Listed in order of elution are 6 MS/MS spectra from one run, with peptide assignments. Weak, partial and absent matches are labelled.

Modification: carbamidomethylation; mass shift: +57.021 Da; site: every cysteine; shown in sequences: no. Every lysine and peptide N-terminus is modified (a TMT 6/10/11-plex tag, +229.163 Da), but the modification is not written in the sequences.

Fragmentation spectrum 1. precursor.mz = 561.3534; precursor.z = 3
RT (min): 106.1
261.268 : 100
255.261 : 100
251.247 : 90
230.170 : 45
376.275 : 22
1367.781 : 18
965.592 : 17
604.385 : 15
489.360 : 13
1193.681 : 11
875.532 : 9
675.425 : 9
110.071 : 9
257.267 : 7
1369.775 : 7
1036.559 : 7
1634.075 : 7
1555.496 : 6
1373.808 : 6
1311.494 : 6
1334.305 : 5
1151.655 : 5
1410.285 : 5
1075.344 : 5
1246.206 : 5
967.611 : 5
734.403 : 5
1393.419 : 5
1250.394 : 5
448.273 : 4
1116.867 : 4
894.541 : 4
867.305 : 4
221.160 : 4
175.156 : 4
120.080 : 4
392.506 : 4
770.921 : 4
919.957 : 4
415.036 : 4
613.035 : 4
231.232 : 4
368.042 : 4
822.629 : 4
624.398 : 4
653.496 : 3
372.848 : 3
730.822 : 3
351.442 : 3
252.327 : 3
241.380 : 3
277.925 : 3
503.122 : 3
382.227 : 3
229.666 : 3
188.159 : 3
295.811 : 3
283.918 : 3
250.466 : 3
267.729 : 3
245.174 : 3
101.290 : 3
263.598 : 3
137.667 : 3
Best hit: KGYSIADLK
Confidence: 0.90
PTMs: only the fixed ones; Elemental formula: C69[13C]12H135N14[15N]3O20; Matched intensity: 19%; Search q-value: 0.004
What each peak is: 230.170 [tag ion] | 376.275 [y1] | 489.360 [y2] | 604.385 [y3] | 675.425 [y4] | 875.532 [y6] | 894.541 [b4] | 1193.681 [b7]

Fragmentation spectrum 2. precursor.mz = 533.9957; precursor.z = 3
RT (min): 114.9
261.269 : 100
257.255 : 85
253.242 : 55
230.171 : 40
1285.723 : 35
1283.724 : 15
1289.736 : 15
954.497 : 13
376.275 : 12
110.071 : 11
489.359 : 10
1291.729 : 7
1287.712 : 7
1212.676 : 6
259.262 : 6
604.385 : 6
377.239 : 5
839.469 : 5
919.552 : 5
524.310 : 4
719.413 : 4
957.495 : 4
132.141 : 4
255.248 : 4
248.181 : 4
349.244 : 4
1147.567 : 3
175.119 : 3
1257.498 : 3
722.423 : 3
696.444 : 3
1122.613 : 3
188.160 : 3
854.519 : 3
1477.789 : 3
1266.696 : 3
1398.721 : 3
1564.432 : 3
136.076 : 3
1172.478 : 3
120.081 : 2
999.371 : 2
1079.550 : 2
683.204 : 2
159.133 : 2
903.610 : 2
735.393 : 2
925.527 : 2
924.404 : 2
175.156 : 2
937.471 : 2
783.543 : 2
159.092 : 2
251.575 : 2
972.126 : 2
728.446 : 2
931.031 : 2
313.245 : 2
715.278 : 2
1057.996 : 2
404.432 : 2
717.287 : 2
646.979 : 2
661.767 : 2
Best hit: FFKDDIK
Confidence: 0.90
PTMs: only the fixed ones; Elemental formula: C68[13C]12H125N12[15N]3O18; Matched intensity: 16%; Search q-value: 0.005
What each peak is: 120.081 [immonium F] | 230.171 [tag ion] | 349.244 [a1] | 376.275 [y1] | 377.239 [b1] | 489.359 [y2] | 524.310 [b2] | 604.385 [y3] | 719.413 [y4]

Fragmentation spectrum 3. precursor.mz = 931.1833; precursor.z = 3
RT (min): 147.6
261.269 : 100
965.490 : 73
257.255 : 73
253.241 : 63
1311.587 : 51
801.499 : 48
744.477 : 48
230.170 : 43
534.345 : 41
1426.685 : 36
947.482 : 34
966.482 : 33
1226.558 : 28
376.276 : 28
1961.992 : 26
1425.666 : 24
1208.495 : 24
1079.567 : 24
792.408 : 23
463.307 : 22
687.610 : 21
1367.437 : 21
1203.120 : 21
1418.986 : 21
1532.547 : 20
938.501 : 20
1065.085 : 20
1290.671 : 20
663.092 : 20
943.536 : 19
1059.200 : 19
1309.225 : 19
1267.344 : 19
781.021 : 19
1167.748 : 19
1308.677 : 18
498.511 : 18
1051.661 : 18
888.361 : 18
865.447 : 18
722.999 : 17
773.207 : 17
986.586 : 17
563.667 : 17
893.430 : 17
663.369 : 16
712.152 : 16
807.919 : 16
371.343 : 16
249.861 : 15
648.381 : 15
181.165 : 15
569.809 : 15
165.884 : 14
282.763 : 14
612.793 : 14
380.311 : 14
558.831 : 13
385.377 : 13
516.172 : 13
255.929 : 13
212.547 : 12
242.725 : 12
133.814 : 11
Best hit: GFTQSGGTIQTISLGQGQGPIASK
Confidence: 0.90
PTMs: only the fixed ones; Elemental formula: C116[13C]8H205N31[15N]2O39; Matched intensity: 26%; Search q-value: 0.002
What each peak is: 230.170 [tag ion] | 376.276 [y1] | 463.307 [y2] | 534.345 [y3] | 663.369 [b4] | 744.477 [y5] | 801.499 [y6] | 947.482 [b8-18] | 965.490 [b8] | 986.586 [y8] | 1065.085 [y20^2] | 1290.671 [b11-17]

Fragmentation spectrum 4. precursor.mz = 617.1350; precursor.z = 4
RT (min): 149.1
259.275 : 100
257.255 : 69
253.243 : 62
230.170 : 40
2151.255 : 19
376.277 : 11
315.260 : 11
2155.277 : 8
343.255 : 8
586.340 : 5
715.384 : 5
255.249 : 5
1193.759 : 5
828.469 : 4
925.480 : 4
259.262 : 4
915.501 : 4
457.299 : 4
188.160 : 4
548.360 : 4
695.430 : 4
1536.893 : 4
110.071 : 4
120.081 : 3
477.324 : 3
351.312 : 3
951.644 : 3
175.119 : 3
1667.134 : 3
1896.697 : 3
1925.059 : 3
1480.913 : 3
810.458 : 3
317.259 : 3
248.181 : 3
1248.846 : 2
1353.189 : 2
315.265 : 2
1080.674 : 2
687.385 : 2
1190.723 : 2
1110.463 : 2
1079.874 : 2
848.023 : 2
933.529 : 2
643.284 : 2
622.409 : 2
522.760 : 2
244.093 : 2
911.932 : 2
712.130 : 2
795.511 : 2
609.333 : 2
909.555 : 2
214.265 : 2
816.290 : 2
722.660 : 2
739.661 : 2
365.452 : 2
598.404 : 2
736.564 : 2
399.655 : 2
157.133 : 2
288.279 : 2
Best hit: INEELSKLEAFKK
Confidence: 0.90
PTMs: only the fixed ones; Elemental formula: C102[13C]16H197N21[15N]4O30; Matched intensity: 23%; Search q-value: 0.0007
What each peak is: 120.081 [immonium F] | 230.170 [tag ion] | 315.260 [a1] | 343.255 [b1] | 376.277 [y1] | 457.299 [b2] | 586.340 [b3] | 687.385 [a4] | 715.384 [b4] | 810.458 [b5-18] | 828.469 [b5] | 915.501 [b6] | 951.644 [y4] | 1080.674 [y5] | 1193.759 [y6]

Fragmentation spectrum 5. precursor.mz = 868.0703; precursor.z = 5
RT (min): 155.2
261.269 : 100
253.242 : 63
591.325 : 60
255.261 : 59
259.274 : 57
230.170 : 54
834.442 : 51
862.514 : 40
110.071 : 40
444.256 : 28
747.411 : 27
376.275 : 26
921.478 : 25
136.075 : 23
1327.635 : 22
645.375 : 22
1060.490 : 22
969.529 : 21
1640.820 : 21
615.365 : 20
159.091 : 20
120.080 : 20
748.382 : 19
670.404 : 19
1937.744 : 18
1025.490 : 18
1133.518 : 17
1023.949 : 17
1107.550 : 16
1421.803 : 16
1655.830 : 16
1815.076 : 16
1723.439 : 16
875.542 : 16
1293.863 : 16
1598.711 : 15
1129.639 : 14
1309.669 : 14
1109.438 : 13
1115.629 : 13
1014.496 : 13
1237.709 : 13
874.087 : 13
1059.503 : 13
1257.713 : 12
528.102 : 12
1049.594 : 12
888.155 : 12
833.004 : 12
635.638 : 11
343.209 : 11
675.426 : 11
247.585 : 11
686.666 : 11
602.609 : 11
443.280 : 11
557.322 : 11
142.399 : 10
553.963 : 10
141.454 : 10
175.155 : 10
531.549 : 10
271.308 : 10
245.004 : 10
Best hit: NVNLGQNHILKFDSIKTNIGDGYDASSGVFTAPR
Confidence: 0.90
PTMs: only the fixed ones; Elemental formula: C184[13C]12H310N49[15N]3O58; Matched intensity: 32%; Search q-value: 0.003
What each peak is: 110.071 [immonium H] | 120.080 [immonium F] | 136.075 [immonium Y] | 230.170 [tag ion] | 343.209 [y3] | 443.280 [b2] | 444.256 [y4] | 557.322 [b3] | 591.325 [y5] | 670.404 [b4] | 747.411 [y7] | 834.442 [y8] | 921.478 [y9] | 969.529 [b7] | 1107.550 [y11] | 1327.635 [y13]

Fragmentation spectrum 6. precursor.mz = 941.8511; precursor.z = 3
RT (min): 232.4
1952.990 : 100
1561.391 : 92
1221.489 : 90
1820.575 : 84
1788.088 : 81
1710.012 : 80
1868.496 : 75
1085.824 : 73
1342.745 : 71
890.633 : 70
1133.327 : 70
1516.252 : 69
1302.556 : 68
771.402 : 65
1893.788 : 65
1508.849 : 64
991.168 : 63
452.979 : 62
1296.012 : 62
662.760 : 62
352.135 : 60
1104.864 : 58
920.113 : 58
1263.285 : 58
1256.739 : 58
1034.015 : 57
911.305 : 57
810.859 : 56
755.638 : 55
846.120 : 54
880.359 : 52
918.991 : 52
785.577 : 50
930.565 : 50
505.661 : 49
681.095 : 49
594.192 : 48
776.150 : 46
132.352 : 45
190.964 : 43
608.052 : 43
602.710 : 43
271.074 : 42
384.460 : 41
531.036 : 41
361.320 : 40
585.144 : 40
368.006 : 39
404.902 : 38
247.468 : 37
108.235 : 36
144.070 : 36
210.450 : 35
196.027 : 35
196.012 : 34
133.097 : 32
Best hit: no reliable match

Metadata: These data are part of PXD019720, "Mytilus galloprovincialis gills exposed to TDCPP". Source species: Mytilus galloprovincialis. Sample details: run type: fraction series; material: gills; mixed conditions: control, solvent control (acetone) and TDCPP 10 µg/L at 7 and 28 days; extract: high pH reversed-phase peptide fraction; fraction: fraction 7. The protease used was trypsin. Analysis was carried out on LTQ Orbitrap Elite.